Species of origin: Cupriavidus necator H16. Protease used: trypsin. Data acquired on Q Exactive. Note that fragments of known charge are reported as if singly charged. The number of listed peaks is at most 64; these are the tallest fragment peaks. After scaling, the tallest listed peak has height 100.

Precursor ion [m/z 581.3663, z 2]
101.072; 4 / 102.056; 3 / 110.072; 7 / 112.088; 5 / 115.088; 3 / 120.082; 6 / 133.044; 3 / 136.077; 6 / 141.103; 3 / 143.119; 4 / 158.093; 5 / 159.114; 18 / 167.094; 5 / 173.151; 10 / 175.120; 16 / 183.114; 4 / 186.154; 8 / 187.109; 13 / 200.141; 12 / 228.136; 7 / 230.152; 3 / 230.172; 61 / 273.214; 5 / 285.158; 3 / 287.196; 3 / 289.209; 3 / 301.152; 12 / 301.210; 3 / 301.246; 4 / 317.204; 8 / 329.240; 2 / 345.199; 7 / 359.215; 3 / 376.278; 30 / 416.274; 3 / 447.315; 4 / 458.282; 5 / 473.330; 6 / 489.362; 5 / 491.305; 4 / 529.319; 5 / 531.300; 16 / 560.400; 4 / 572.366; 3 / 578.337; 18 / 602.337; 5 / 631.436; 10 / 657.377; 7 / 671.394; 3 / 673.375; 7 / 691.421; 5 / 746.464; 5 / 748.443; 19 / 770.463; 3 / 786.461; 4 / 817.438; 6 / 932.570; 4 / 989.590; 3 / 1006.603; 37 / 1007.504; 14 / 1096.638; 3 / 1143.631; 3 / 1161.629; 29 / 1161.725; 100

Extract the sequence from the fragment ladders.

The precursor is at m/z 581.3663, its charge is 2+, and its neutral mass is 1160.718 Da.

For the y series, read from the C-terminus and start from water plus a proton (19.018):
y1 376.278: +357.260 = K(+229.16)
y2 489.362: +113.084 = L/I
y3 560.400: +71.038 = A
y4 631.436: +71.036 = A
y5 746.464: +115.028 = D
Spacing between the final y ion and MH+: 415.26 = tentatively W, or S + V, after taking off the terminal +229.16, order unknown

b series, read from the N-terminus, starting from a proton (1.007):
b1 317.204: +316.197 = S with the terminal +229.16
b2 416.274: +99.070 = V
b3 531.300: +115.026 = D
b4 602.337: +71.037 = A
b5 673.375: +71.038 = A
b6 786.461: +113.086 = L/I
Beyond the last b ion, up to the whole peptide (MH+, less water): 357.25 = K(+229.16)

Result: (+229.16)-SVDAALK(+229.16), 1160.717 Da (calculated). The ladders do not distinguish L from I.

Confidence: 0.99
Peak annotations: intact tag 230.172; a1 289.209; b1 317.204; y1 376.278; b2 416.274; y2 489.362; b3 531.300; y3 560.400; precursor-H2O^2 572.366; b4 602.337; y4 631.436; b5 673.375; y5 746.464; b6 786.461; precursor 1161.725